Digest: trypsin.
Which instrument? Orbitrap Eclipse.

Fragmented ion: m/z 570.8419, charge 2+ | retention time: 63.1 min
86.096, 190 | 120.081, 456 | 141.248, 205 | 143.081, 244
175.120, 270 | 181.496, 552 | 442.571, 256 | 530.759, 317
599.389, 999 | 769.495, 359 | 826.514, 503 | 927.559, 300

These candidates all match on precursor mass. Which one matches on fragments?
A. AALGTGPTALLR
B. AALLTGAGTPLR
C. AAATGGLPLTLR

C
Ion types: b and y; matched: 2 for A, 2 for B and 6 for C.

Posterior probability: 99%
Marked peaks:
86.096,imm. L/I
143.081,b2+
175.120,y1+
599.389,y5+
769.495,y7+
826.514,y8+
927.559,y9+